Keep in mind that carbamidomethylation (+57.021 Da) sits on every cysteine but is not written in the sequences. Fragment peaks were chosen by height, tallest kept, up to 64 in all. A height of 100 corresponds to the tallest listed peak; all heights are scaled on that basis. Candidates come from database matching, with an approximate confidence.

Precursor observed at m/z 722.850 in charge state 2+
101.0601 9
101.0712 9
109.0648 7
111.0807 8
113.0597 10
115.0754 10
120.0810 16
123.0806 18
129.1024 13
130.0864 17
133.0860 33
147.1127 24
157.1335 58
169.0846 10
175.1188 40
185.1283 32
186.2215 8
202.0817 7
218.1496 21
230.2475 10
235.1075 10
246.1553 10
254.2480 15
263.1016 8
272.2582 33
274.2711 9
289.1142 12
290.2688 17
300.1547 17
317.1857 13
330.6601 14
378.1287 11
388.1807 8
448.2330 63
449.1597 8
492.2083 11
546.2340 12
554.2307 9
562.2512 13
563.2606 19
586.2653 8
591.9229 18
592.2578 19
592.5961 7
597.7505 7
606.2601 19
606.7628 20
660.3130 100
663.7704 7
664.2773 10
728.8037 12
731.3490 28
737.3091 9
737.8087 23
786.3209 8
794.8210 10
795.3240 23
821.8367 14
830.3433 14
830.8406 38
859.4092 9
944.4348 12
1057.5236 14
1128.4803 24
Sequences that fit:
- SSNVLLFDDDVAK, carrying a sodium ion in place of a proton (+21.982 Da) at an undetermined site - low
Measured neutral mass: 1443.685 Da
Assignments:
101.0601 9 ?
101.0712 9 ?
109.0648 7 ?
111.0807 8 ?
113.0597 10 ?
115.0754 10 ?
120.0810 16 immonium F
123.0806 18 ?
129.1024 13 y1-H2O
130.0864 17 y1-NH3
133.0860 33 ?
147.1127 24 y1
157.1335 58 ?
169.0846 10 ?
175.1188 40 ?
185.1283 32 ?
186.2215 8 ?
202.0817 7 ?
218.1496 21 y2
230.2475 10 ?
235.1075 10 ?
246.1553 10 ?
254.2480 15 ?
263.1016 8 ?
272.2582 33 ?
274.2711 9 ?
289.1142 12 b3
290.2688 17 ?
300.1547 17 ?
317.1857 13 ?
330.6601 14 ?
378.1287 11 ?
388.1807 8 b4
448.2330 63 ?
449.1597 8 ?
492.2083 11 ?
546.2340 12 ?
554.2307 9 ?
562.2512 13 ?
563.2606 19 ?
586.2653 8 ?
591.9229 18 ?
592.2578 19 ?
592.5961 7 ?
597.7505 7 ?
606.2601 19 ?
606.7628 20 ?
660.3130 100 ?
663.7704 7 ?
664.2773 10 ?
728.8037 12 ?
731.3490 28 ?
737.3091 9 ?
737.8087 23 ?
786.3209 8 ?
794.8210 10 ?
795.3240 23 ?
821.8367 14 ?
830.3433 14 ?
830.8406 38 ?
859.4092 9 ?
944.4348 12 y8
1057.5236 14 y9
1128.4803 24 b10

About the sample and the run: Source species: Arabidopsis thaliana. Recorded for this sample: material: immunoprecipitated protein; extract: immunoprecipitation, tryptic digest. The proteins underwent trypsin digestion. Acquisition: HCD on Q Exactive HF.